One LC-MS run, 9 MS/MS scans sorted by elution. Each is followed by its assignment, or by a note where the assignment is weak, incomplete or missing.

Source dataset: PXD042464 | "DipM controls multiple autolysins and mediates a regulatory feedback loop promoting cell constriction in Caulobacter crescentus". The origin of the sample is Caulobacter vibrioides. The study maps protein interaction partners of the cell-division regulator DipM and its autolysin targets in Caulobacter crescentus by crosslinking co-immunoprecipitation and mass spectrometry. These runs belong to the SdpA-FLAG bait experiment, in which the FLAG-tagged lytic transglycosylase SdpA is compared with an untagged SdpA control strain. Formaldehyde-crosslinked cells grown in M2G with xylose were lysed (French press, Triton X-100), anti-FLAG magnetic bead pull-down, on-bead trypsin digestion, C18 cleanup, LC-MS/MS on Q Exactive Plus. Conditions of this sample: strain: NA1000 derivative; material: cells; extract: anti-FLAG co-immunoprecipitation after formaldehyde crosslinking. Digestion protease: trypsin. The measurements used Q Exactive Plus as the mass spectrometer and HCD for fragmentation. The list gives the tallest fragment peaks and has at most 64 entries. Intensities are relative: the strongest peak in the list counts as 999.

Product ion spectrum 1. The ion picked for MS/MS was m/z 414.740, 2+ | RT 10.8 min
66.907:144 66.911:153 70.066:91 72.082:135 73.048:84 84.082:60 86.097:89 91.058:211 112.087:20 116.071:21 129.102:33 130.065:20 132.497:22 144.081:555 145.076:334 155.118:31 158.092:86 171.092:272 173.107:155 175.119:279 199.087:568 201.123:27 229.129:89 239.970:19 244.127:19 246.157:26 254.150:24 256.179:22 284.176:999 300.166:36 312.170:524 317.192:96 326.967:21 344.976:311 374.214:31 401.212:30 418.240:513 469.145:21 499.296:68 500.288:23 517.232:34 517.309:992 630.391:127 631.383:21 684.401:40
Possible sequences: no reliable match

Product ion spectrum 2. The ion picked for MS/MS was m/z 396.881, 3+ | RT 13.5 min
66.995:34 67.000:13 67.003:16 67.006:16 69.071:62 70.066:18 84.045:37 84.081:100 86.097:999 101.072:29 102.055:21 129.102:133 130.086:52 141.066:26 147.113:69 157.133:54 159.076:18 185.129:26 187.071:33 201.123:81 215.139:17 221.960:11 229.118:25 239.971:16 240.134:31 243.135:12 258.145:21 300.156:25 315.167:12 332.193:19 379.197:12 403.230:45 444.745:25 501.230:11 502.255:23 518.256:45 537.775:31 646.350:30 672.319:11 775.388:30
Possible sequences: {"IADLEKDAGQK via the M+1 peak": "90%"}
Modified residues: none
Stretches of unproven order: G9-Q10
Peak labels: 84.045 (immonium E-H2O); 84.081 (immonium K-NH3); 86.097 (immonium L/I); 101.072 (immonium Q); 102.055 (immonium E); 129.102 (y1-H2O); 130.086 (y1-NH3); 147.113 (y1); 157.133 (a2); 159.076 (int AD-CO); 185.129 (b2); 187.071 (int AD); 201.123 (int DL-CO); 215.139 (int LE-CO); 229.118 (int DL); 243.135 (int LE); 258.145 (y2-NH3); 300.156 (b3); 315.167 (y3-NH3); 332.193 (y3); 379.197 (y7-H2O++); 403.230 (y4); 444.745 (y8++); 501.230 (y5-NH3); 502.255 (y9++); 518.256 (y5); 537.775 (y10++); 646.350 (y6); 775.388 (y7)

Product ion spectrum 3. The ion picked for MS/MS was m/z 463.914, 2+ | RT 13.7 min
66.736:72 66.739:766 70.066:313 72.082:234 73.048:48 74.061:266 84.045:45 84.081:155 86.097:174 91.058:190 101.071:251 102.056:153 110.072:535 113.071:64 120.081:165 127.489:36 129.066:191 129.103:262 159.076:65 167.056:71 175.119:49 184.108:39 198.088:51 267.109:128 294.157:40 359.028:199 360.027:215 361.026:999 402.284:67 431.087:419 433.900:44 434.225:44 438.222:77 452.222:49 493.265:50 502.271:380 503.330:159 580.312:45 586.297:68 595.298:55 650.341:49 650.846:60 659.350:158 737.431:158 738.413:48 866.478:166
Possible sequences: not identified

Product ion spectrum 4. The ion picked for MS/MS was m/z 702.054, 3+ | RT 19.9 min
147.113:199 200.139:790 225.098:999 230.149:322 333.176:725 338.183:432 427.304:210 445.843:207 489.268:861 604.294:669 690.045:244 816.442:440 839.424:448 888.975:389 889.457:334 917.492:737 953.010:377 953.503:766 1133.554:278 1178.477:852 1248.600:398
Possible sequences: none found

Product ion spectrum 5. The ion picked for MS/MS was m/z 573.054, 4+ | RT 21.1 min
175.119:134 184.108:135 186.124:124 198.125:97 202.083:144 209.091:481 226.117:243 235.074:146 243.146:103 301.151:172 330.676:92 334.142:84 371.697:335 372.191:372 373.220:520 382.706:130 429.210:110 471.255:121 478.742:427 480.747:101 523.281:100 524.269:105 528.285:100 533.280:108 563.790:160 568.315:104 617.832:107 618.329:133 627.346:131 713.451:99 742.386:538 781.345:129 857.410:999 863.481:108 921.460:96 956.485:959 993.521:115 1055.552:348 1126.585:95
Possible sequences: unknown

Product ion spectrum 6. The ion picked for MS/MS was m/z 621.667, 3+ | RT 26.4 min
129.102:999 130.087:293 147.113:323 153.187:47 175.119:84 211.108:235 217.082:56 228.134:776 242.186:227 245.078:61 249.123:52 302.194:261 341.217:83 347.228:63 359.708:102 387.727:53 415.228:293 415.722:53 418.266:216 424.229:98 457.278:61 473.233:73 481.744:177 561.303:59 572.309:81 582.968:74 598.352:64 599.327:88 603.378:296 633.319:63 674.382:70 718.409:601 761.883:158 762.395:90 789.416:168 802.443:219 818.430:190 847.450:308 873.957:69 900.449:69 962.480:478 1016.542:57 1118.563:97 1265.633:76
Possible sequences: no confident match

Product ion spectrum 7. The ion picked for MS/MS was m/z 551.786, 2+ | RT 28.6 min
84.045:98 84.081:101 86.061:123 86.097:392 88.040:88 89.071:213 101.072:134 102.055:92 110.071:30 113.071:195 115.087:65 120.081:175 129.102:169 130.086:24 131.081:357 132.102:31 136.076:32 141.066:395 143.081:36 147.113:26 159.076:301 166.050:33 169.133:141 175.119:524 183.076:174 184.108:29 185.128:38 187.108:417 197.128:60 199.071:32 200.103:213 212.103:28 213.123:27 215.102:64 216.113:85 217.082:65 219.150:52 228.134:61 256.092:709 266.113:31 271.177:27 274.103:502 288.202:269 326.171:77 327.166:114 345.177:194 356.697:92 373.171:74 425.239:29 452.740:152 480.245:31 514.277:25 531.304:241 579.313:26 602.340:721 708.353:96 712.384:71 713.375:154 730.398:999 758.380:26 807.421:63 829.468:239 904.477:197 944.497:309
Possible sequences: no peptide assigned

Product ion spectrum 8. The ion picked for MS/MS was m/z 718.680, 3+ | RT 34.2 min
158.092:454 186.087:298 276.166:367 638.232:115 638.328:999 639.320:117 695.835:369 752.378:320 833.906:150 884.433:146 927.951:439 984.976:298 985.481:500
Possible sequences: unassigned

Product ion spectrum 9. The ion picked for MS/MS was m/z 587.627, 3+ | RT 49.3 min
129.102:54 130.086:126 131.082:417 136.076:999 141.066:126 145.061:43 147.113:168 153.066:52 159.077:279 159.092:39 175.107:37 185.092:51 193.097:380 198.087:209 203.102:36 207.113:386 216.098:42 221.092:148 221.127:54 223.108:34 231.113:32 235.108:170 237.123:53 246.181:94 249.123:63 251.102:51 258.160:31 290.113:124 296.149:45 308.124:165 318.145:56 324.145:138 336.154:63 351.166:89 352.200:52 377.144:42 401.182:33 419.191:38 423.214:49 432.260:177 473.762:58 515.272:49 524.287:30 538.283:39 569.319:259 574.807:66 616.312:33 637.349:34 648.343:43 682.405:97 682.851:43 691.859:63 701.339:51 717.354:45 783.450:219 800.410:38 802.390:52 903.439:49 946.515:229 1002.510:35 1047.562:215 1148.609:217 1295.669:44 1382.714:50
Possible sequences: {"LNRAAASVYEM[Oxidation]GSTFK": "50%", "another sequence or form": "50%"}
Peak labels: 129.102 (y1-H2O); 130.086 (y1-NH3); 136.076 (immonium Y); 147.113 (y1); 318.145 (int STF-H2O); 336.154 (int STF); 473.762 (b9++); 538.283 (b10++); 783.450 (b8); 946.515 (b9)